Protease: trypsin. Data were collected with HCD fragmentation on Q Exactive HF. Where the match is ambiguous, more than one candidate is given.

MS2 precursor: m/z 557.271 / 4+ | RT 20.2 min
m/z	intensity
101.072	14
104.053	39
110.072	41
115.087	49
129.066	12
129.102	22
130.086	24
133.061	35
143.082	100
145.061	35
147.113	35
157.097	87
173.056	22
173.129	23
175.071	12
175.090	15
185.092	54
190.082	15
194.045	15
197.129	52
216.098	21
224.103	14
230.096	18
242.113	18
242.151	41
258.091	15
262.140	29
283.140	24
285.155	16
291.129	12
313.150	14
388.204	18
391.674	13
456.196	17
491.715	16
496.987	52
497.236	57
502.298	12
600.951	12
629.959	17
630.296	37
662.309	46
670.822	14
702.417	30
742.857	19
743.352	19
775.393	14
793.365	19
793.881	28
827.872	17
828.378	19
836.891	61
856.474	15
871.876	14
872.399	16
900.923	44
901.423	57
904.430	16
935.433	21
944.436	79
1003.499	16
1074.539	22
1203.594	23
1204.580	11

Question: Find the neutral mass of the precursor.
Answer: Result 2225.055 Da; calc: (m/z − 1.00728) × 4.

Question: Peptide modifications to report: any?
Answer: Modifications to report: none.

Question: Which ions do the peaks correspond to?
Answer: 147.113: y(1) +K, 262.140: y(2) +D, 662.309: y(5) +RDE, 775.393: y(6) +L, 388.204: y(6)(2+), 904.430: y(7) +E, 1003.499: y(8) +V, 1074.539: y(9) +A, 1203.594: y(10) +E, 670.822: y(11)(2+) +H, 742.857: y(13)(2+) +GS, 793.365: y(14)(2+) +T, 836.891: y(15)(2+) +S, 872.399: y(16)(2+) +A, 900.923: y(17)(2+) +G, 600.951: y(17)(3+), 944.436: y(18)(2+) +S, 629.959: y(18)(3+), 496.987: y(19)(4+) +P, 143.082: b(2) +AA, 242.151: b(3) +V, 129.102: y(1)-H2O, 130.086: y(1)-NH3, 827.872: y(15)-H2O(2+), 828.378: y(15)-NH3(2+), 935.433: y(18)-H2O(2+), 115.087: a(2), 101.072: int. GA-CO, 129.066: int. GA, 145.061: int. SG, 157.097: int. PS-CO, 185.092: int. PS, 197.129: int. VP, 216.098: int. SGA, 224.103: int. PSG-H2O, 242.113: int. PSG, 313.150: int. PSGA, 110.072: imm(H), 497.236: y(19)(4+) iso1, 630.296: y(18)(3+) iso1, 743.352: y(13)(2+) iso1, 901.423: y(17)(2+) iso1

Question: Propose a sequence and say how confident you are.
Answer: AAVPSGASTGSHEAVELRDEDK (99%)